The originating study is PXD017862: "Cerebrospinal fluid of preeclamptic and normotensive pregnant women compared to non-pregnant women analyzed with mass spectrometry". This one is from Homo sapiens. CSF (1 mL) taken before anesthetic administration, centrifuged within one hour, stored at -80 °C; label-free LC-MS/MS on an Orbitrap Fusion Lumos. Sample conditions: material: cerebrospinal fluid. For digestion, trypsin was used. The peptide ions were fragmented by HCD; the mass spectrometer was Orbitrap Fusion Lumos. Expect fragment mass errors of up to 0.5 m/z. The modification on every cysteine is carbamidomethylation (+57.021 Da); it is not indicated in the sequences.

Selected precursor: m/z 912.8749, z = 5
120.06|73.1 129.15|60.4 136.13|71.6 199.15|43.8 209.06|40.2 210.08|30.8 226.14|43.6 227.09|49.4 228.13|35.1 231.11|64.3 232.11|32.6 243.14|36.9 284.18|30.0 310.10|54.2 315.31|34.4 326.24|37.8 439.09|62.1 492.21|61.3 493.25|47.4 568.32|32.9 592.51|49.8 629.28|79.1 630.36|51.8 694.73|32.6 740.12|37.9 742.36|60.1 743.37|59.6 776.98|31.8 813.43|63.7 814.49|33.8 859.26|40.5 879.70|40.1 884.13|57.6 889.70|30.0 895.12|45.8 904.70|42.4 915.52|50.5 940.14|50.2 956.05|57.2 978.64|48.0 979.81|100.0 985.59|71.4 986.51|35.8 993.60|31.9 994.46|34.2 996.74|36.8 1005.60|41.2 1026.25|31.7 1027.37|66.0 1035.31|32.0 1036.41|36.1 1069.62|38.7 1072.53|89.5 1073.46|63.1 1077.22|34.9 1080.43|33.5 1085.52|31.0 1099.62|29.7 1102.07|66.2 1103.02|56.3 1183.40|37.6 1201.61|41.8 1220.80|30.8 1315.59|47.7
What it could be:
1) EPTESTQ(+0.98)QLNKPEVLEVTLNRPFLFAVYDQSATALHFLGR (prob. 0.05)
2) EPTESTQQ(+0.98)LNKPEVLEVTLNRPFLFAVYDQSATALHFLGR (prob. 0.05)
3) EPTESTQQLN(+0.98)KPEVLEVTLNRPFLFAVYDQSATALHFLGR (prob. 0.05)
4) EPTESTQQLNKPEVLEVTLN(+0.98)RPFLFAVYDQSATALHFLGR (prob. 0.05)
Same sequence; the site is what is uncertain.
Precursor neutral mass: 4559.338 Da
Assignments, taking the likeliest candidate:
120.06|73.1[F immonium] 129.15|60.4[?] 136.13|71.6[Y immonium] 199.15|43.8[a2+] 209.06|40.2[b2-H2O+] 210.08|30.8[?] 226.14|43.6[?] 227.09|49.4[b2+] 228.13|35.1[?] 231.11|64.3[?] 232.11|32.6[y2+] 243.14|36.9[?] 284.18|30.0[?] 310.10|54.2[b3-H2O+] 315.31|34.4[?] 326.24|37.8[?] 439.09|62.1[?] 492.21|61.3[y4+] 493.25|47.4[?] 568.32|32.9[?] 592.51|49.8[?] 629.28|79.1[y5+] 630.36|51.8[?] 694.73|32.6[?] 740.12|37.9[?] 742.36|60.1[y6+] 743.37|59.6[?] 776.98|31.8[?] 813.43|63.7[y7+] 814.49|33.8[y7+ iso1] 859.26|40.5[?] 879.70|40.1[?] 884.13|57.6[?] 889.70|30.0[y16-H2O++] 895.12|45.8[?] 904.70|42.4[?] 915.52|50.5[?] 940.14|50.2[?] 956.05|57.2[y25+++] 978.64|48.0[?] 979.81|100.0[?] 985.59|71.4[y9+] 986.51|35.8[y9+ iso1] 993.60|31.9[?] 994.46|34.2[?] 996.74|36.8[?] 1005.60|41.2[?] 1026.25|31.7[?] 1027.37|66.0[?] 1035.31|32.0[?] 1036.41|36.1[?] 1069.62|38.7[b19++ or y28+++] 1072.53|89.5[y10+] 1073.46|63.1[y10+ iso1] 1077.22|34.9[?] 1080.43|33.5[?] 1085.52|31.0[?] 1099.62|29.7[?] 1102.07|66.2[?] 1103.02|56.3[?] 1183.40|37.6[?] 1201.61|41.8[?] 1220.80|30.8[?] 1315.59|47.7[y12+]